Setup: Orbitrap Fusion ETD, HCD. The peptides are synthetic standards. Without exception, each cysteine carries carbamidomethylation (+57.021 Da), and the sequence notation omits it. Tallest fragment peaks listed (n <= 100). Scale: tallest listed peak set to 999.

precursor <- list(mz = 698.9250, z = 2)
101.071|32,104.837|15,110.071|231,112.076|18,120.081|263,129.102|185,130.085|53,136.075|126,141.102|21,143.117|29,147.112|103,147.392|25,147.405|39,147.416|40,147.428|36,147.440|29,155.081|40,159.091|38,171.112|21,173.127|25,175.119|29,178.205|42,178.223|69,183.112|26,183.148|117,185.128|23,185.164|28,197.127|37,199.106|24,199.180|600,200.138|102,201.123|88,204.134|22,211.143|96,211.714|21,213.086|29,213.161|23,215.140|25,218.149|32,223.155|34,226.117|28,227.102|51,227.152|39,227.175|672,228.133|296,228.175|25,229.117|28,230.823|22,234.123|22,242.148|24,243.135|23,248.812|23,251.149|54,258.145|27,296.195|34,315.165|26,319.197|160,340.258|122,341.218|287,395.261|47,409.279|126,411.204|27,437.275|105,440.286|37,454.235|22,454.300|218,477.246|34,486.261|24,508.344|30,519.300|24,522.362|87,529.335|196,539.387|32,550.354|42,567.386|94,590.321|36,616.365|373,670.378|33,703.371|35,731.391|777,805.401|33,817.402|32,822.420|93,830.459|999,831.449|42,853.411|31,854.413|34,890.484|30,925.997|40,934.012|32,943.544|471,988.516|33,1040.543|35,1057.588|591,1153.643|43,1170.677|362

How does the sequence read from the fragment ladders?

The precursor sits at m/z 698.9250 with charge 2+, so the neutral mass is 1395.835 Da.

From the C-terminus, the y series, with water plus one proton (19.018) as its origin:
y1 147.112: +128.094 = K
y2 218.149: +71.037 = A
y3 319.197: +101.048 = T
y5 529.335: +210.138 = possibly L/I + P
y6 616.365: +87.030 = S
y7 731.391: +115.026 = D
y8 830.459: +99.068 = V
y9 943.544: +113.085 = L/I
y10 1057.588: +114.044 = N
y11 1170.677: +113.089 = L/I
From the last y ion to the whole peptide (MH+): 226.17 = possibly L/I + L/I

b ladder, starting at 1.007 for a proton, read from the N-terminus:
b2 227.175: +226.168 = possibly L/I + L/I
b3 340.258: +113.083 = L/I
b4 454.300: +114.042 = N
b5 567.386: +113.086 = L/I

Putting the steps together: <gap 226.168>LNLVDS<gap 210.138>TAK. This is not a full sequence. Each L may be isoleucine.

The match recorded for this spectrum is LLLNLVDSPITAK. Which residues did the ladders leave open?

226.168 = LL (calculated 226.168)
210.138 = PI (calculated 210.137)
The whole peptide comes to 1395.834 Da, against 1395.835 measured.

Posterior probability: 99%
Matched peaks: y1-H2O 129.102; y1-NH3 130.085; y1 147.112; internal PI-CO 183.148; internal LV-CO 185.164; internal IT-H2O 197.127; a2 199.180; y2-H2O 200.138; y2-NH3 201.123; internal PI 211.143; internal LV 213.161; internal IT 215.140; y2 218.149; b2 227.175; internal LN 228.133; b2 isotope 228.175; y3 319.197; b3 340.258; internal LLN 341.218; b4-NH3 437.275; internal LNLV 440.286; b4 454.300; y5 529.335; a5 539.387; b5-NH3 550.354; b5 567.386; y6 616.365; y7 731.391; y8 830.459; y8 isotope 831.449; y9 943.544; y10 1057.588; y11-NH3 1153.643; y11 1170.677